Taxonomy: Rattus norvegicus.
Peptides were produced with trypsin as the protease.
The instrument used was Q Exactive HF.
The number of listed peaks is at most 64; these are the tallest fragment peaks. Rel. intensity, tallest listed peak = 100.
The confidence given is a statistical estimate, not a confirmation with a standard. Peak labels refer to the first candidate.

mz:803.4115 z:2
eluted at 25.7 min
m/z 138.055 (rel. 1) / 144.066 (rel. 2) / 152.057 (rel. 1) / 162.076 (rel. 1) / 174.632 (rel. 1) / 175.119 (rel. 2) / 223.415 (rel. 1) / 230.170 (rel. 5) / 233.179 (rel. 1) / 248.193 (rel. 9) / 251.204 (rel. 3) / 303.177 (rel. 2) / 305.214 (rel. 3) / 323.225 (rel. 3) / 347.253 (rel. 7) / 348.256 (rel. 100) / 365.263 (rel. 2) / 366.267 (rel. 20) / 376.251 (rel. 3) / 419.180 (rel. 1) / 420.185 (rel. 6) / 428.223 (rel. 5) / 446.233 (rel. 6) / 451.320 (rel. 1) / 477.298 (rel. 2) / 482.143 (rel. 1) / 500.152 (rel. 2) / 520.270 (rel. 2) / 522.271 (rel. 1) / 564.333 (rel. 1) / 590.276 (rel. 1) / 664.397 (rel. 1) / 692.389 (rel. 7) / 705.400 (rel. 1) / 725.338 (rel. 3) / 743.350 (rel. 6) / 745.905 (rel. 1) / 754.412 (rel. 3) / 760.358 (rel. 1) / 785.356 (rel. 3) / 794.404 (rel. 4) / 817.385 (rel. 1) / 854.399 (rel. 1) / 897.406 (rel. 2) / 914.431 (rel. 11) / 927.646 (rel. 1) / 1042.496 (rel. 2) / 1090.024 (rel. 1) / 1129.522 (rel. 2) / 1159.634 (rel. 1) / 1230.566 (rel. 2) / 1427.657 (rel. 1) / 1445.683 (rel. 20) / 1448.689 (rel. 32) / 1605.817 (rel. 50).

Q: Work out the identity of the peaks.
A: 175.119 is y1; 303.177 is y3; 305.214 is intact tag; 348.256 is a1; 376.251 is b1; 477.298 is b2; 564.333 is b3; 664.397 is a4; 692.389 is b4; 794.404 is prec-H2O^2; 817.385 is y8; 897.406 is y9-NH3; 914.431 is y9; 1042.496 is y10; 1129.522 is y11; 1230.566 is y12; 1605.817 is prec

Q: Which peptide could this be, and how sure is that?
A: [TMTpro]-ATSQPPNSSEAGR
Reliability: high, 99%
Alternative assignments: none

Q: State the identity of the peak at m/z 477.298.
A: The ion b2 accounts for m/z 477.298: the first 2 residues (AT), charge 1+.

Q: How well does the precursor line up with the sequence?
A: theoretical_mz=803.4112; error=+0.3 ppm.

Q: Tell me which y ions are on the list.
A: y1, y3, y8, y9, y10, y11 and y12.

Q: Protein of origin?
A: Ena/VASP-like protein (Evl, O08719), residues 315 to 327; number of other genes with the same peptide: 1.